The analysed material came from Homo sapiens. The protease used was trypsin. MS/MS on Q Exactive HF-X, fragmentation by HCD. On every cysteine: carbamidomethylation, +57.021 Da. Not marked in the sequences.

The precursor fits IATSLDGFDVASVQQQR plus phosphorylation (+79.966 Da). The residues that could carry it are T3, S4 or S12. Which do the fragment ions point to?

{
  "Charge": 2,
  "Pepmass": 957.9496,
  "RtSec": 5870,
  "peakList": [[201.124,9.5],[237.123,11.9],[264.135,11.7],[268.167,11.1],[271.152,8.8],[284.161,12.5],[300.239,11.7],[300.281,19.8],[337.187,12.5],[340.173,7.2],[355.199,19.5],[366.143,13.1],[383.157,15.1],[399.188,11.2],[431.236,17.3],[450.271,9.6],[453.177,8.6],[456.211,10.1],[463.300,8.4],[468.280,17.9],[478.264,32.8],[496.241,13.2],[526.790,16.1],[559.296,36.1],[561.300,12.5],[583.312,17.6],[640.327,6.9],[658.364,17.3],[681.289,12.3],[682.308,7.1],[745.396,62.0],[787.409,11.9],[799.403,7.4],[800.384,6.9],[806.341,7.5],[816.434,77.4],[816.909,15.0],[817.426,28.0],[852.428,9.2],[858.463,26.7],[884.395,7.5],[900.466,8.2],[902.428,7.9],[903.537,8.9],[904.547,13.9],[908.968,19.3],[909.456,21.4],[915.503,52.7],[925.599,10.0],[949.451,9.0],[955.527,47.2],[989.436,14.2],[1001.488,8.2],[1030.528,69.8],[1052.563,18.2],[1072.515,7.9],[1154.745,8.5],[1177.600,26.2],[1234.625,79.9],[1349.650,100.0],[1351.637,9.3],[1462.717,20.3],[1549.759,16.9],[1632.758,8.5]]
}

T3 bears the modification, and the peptide is IAT[Phospho]SLDGFDVASVQQQR. Compatible with b3 at 366.143 and y14 at 1549.759: T3. Not compatible: S4. The site that agrees with y7 at 816.434, y11 at 1234.625 and y12 at 1349.650 is T3 and not S12.

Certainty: 90%
Alternatives: IATS[Phospho]LDGFDVASVQQQR - 5%
Assigned peaks, assuming the first: 1349.650 [y12]; 1234.625 [y11]; 816.434 [y7]; 1030.528 [y9]; 745.396 [y6]; 915.503 [y8]; 559.296 [y4]; 1177.600 [y10]; 1462.717 [y13]; 355.199 [b4-H3PO4]; 908.968 [prec-H3PO4^2]; 468.280 [b5-H3PO4]; 583.312 [b6-H3PO4]; 658.364 [y5]; 431.236 [y3]; 1549.759 [y14]; 816.909 [y15-H3PO4^2]; 366.143 [b3]; 681.289 [b6]; 787.409 [b8-H3PO4]; 268.167 [b3-H3PO4]; 201.124 [int. SL]; 852.428 [y16-H3PO4^2]; 949.451 [prec-NH3^2]; 453.177 [b4]; 1001.488 [b10-H3PO4]; 902.428 [b9-H3PO4]; 799.403 [y7-NH3]; 640.327 [b7-H3PO4]